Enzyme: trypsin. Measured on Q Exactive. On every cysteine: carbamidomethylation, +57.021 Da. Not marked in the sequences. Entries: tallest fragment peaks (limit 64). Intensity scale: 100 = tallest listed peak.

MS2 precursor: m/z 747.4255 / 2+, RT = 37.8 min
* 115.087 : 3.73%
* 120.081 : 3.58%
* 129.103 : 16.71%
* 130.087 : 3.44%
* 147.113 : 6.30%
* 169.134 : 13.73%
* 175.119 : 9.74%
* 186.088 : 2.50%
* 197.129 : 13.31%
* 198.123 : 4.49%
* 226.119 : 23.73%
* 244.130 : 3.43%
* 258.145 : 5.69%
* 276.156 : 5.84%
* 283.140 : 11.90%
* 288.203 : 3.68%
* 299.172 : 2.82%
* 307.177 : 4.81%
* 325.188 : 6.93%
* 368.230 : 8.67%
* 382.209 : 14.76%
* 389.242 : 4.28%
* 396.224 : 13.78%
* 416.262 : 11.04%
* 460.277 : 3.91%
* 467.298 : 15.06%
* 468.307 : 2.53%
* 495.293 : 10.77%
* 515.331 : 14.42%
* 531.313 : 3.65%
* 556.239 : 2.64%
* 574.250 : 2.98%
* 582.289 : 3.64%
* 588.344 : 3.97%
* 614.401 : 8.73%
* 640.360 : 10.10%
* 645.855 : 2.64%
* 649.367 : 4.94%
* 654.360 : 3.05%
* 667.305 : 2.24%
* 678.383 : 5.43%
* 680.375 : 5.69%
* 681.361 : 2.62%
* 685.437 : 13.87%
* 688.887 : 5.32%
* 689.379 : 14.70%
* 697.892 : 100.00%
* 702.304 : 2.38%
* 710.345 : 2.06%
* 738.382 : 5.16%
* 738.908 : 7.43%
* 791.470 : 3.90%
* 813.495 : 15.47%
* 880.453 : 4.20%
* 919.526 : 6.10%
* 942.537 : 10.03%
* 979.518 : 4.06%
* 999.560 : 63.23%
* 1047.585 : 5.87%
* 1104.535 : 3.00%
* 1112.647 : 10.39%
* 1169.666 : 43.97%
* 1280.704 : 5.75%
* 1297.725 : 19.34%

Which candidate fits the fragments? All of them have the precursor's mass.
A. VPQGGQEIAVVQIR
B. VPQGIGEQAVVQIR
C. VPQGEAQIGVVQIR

VPQGIGEQAVVQIR, listed as B.

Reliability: almost certain
Annotation:
mz,ion
169.134,a2
175.119,y1
186.088,QG internal
197.129,b2
198.123,PQ-CO internal
226.119,PQ internal
283.140,PQG internal
288.203,y2
299.172,QGI internal
307.177,b3-H2O
325.188,b3
382.209,b4
396.224,PQGI internal
416.262,y3
467.298,a5
468.307,a5 isotope
495.293,b5
515.331,y4
582.289,PQGIGE internal
614.401,y5
640.360,y12-H2O 2+
649.367,y12 2+
681.361,b7
685.437,y6
688.887,y13-H2O 2+
689.379,y13-NH3 2+
697.892,y13 2+
738.908,precursor-NH3 2+
813.495,y7
880.453,b9
942.537,y8
979.518,b10
999.560,y9
1112.647,y10
1169.666,y11
1280.704,y12-NH3
1297.725,y12